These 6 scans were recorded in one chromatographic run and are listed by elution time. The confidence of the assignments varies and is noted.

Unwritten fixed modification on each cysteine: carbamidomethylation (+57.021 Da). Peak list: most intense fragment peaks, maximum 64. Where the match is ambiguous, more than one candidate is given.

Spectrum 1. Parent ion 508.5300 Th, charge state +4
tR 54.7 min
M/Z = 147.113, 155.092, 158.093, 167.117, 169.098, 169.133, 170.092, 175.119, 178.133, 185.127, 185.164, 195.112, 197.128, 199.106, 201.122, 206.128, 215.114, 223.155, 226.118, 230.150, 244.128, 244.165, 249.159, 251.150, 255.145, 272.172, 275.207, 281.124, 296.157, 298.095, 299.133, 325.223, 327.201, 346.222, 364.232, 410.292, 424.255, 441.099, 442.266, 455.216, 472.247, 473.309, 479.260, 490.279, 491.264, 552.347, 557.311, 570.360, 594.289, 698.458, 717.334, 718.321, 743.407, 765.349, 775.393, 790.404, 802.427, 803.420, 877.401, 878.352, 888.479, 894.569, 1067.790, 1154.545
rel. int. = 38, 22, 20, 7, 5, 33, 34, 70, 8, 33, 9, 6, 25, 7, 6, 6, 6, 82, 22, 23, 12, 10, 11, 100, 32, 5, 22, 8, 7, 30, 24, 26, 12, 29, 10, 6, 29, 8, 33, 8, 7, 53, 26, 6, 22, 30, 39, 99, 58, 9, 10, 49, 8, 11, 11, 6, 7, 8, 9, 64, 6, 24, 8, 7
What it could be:
- HLLDDNGQDKPVKPPTKK picked at isotope +1 (85%)
Peak labels: 147.113 [y1], 167.117 [int. PP-CO], 169.133 [int. PV-CO], 195.112 [int. PP], 197.128 [int. PV], 199.106 [int. PT], 223.155 [a2], 230.150 [int. TK], 244.128 [int. DK], 251.150 [b2], 275.207 [y2], 296.157 [int. PPT], 325.223 [int. KPV], 327.201 [int. PTK], 346.222 [b3-H2O], 364.232 [b3], 424.255 [int. KPPT], 473.309 [y4], 479.260 [b4], 552.347 [y5-H2O], 570.360 [y5], 594.289 [b5], 698.458 [y6], 765.349 [b7], 894.569 [y8]

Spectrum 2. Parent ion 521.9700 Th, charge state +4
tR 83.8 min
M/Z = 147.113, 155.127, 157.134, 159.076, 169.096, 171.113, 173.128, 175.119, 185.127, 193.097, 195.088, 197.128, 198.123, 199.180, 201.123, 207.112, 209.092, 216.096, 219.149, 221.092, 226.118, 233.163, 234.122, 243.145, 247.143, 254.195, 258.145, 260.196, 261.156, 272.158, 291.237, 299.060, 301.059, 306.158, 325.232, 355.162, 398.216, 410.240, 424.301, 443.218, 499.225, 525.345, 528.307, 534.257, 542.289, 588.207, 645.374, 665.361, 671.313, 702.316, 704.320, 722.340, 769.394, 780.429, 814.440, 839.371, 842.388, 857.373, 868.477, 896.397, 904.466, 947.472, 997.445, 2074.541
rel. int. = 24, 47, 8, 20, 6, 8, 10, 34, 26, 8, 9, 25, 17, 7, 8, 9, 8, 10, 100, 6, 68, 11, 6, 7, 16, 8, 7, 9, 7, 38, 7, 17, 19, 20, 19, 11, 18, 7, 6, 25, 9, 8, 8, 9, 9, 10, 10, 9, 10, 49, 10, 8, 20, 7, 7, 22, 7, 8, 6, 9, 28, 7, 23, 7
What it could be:
- YGDGGSSFQ[Deamidated]STTGHCVHMR (80%)
- YGDGGSSFQSTTGHCVHMR picked at isotope +1 (15%)
Peak labels, taking the likeliest candidate: 175.119 [y1], 193.097 [a2], 221.092 [b2], 306.158 [y2], 443.218 [y3], 499.225 [y8++], 542.289 [y4], 702.316 [y5], 839.371 [y6], 896.397 [y7], 997.445 [y8]

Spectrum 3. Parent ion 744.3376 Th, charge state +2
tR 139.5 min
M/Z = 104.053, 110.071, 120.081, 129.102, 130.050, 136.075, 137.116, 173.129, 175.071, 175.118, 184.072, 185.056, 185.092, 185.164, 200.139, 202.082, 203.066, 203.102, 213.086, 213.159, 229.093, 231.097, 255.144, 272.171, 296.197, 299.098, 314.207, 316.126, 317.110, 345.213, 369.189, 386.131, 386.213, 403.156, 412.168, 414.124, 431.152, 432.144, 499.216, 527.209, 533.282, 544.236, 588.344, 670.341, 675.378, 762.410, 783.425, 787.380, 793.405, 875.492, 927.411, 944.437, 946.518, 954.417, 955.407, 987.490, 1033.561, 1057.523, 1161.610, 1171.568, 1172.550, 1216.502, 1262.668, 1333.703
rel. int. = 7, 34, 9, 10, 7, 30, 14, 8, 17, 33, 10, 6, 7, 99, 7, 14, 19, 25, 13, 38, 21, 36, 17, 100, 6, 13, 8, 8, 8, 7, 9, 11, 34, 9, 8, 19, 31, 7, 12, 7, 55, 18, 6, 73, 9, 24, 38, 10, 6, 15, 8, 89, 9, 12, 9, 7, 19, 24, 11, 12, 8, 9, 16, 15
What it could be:
- DSNNLCLHFN[Deamidated]PR (80%)
- DSNN[Deamidated]LCLHFNPR (20%)
Peak labels, taking the likeliest candidate: 110.071 [Imm-H], 120.081 [Imm-F], 175.071 [a2], 175.118 [y1], 185.056 [b2-H2O], 203.066 [b2], 255.144 [y2-NH3], 272.171 [y2], 299.098 [b3-H2O], 316.126 [int. SNN], 317.110 [b3], 369.189 [y3-H2O], 403.156 [a4], 414.124 [b4-NH3], 431.152 [b4], 527.209 [b5-NH3], 544.236 [b5], 927.411 [y7-NH3], 944.437 [y7], 954.417 [b8], 1057.523 [y8], 1171.568 [y9], 1216.502 [b10]

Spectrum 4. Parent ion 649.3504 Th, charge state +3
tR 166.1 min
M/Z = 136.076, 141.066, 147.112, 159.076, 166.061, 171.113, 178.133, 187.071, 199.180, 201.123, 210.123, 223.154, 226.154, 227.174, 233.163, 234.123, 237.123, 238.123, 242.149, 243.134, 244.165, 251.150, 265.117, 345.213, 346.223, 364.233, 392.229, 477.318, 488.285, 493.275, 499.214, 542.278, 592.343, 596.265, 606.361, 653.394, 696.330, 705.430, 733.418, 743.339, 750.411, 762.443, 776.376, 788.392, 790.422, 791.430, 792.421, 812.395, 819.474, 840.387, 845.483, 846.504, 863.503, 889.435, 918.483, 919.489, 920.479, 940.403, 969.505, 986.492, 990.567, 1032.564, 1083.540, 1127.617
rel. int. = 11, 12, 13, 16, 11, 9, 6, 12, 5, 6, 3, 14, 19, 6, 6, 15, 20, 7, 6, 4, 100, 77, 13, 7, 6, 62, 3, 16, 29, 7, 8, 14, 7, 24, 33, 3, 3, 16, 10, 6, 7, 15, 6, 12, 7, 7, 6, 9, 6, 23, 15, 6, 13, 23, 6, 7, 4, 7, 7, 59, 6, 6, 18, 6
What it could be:
- LHIIEVGTPPTGN[Deamidated]QPFPK (50%)
- LHIIEVGTPPTGNQ[Deamidated]PFPK (50%)
Peak labels, taking the likeliest candidate: 141.066 [int. GT-H2O], 147.112 [y1], 159.076 [int. GT], 199.180 [int. II-CO], 223.154 [a2], 226.154 [y2-H2O], 227.174 [int. II], 243.134 [int. IE], 244.165 [y2], 251.150 [b2], 346.223 [b3-H2O], 364.233 [b3], 477.318 [b4], 488.285 [y4], 493.275 [int. HIIE], 499.214 [int. PTGN[Deamidated]Q], 542.278 [y10++], 596.265 [int. PPTGN[Deamidated]Q], 606.361 [b5], 705.430 [b6], 762.443 [b7], 788.392 [y7], 845.483 [b8-H2O], 863.503 [b8], 889.435 [y8], 986.492 [y9], 1083.540 [y10]

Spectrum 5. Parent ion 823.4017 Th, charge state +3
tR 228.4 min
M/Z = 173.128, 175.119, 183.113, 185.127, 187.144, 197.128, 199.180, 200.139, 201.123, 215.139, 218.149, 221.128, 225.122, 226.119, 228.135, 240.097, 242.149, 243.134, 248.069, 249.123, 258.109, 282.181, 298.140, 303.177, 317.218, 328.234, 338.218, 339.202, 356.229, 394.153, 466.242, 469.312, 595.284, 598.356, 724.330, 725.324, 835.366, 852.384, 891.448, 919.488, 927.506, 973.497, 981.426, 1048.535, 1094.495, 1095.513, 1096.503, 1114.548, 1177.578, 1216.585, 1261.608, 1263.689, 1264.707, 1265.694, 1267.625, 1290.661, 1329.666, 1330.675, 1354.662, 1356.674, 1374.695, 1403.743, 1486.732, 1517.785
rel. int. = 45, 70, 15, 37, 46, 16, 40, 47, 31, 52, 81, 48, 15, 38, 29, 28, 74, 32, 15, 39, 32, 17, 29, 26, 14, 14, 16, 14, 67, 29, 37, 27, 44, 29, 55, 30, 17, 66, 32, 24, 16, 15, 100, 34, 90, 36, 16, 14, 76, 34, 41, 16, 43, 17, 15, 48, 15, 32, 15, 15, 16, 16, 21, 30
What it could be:
- LQQLFN[Deamidated]HTMFILEQEEYQR (50%)
- LQQ[Deamidated]LFNHTMFILEQEEYQR (45%)
Peak labels, taking the likeliest candidate: 175.119 [y1], 225.122 [b2-NH3], 242.149 [b2], 298.140 [y4++], 303.177 [y2], 466.242 [y3], 595.284 [y4], 724.330 [y5], 835.366 [y6-NH3], 852.384 [y6], 981.426 [y7], 1094.495 [y8], 1096.503 [b9-H2O], 1114.548 [b9], 1261.608 [b10], 1354.662 [y10], 1356.674 [b11-H2O], 1374.695 [b11]

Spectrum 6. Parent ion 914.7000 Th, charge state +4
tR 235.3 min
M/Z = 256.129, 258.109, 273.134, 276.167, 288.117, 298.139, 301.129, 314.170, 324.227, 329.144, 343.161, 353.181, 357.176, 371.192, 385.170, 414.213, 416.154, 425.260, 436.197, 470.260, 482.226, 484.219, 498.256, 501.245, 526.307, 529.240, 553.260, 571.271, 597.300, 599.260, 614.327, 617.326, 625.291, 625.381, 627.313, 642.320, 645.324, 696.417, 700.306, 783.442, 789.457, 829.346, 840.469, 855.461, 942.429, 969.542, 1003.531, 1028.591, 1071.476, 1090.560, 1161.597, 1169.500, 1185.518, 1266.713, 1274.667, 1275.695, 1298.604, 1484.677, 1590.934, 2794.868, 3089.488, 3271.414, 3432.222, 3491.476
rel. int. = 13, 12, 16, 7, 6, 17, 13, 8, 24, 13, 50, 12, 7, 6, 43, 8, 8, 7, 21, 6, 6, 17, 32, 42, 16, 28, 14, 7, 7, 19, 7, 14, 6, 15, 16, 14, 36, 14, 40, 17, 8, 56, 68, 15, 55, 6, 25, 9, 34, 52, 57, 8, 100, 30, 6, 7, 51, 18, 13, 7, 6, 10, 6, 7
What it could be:
- PSAELFPIIVSQDCGHEETAQAIASYGSAVTHIR picked at isotope +1 (65%)
- PSAELFPIIVSQ[Deamidated]DCGHEETAQAIASYGSAVTHIR (10%)
- PSAELFPIIVSQDCGHEETAQ[Deamidated]AIASYGSAVTHIR (10%)
Peak labels, taking the likeliest candidate: 256.129 [b3], 288.117 [int. SAE], 314.170 [int. AEL], 324.227 [int. PII], 357.176 [a4], 385.170 [b4], 425.260 [y3], 470.260 [a5], 498.256 [b5], 526.307 [y4], 617.326 [a6], 625.381 [y5], 627.313 [b6-H2O], 645.324 [b6], 696.417 [y6], 783.442 [y7], 840.469 [y8], 855.461 [b8], 1003.531 [y9], 1090.560 [y10], 1161.597 [y11], 1274.667 [y12]

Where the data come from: This sample is of Homo sapiens origin. Primary stromal cell lysates mixed with a heavy SILAC spike-in standard, digested, fractionated into about 6 fractions and analysed by LC-MS/MS on a Q Exactive Orbitrap. The proteins were cleaved with trypsin. How were the ions fragmented? By HCD.